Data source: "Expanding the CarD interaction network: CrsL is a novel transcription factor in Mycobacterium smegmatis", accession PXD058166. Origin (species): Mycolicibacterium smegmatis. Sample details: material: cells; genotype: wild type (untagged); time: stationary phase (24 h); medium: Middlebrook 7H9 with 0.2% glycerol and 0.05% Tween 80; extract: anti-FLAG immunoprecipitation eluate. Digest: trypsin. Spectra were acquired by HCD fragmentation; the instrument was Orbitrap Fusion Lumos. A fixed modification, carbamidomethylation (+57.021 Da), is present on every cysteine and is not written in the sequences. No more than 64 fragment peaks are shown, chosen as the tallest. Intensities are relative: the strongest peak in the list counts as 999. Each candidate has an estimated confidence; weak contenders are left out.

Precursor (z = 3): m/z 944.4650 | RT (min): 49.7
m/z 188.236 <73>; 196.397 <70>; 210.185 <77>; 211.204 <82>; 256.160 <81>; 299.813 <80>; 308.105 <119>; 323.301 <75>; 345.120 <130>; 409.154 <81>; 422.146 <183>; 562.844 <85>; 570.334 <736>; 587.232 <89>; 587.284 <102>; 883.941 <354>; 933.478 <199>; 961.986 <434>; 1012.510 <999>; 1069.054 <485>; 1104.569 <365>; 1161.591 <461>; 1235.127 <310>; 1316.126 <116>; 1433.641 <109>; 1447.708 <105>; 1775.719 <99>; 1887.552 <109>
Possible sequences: {"TTCFNAITGVYRPSSGSVTFDGAPLGR": "high, 90%"}
Modifications: only the fixed ones
Elemental formula: C123H191N35O40S
Calculated monoisotopic mass: 2830.3708 Da
Organism: Mycolicibacterium smegmatis
Precursor neutral mass: 2830.373 Da
Stretches of unproven order: T1-C3, G9-V10, Y11-R12, P13-V18, T19-D21, G22-R27
Explained peaks: 308.105 int CF; 345.120 b3-H2O; 409.154 int TCF; 422.146 int CFN; 570.334 y6; 883.941 y17++; 933.478 y9; 961.986 y19++; 1012.510 y20++; 1069.054 y21++; 1104.569 y22++; 1161.591 y23++; 1235.127 y24++; 1447.708 y15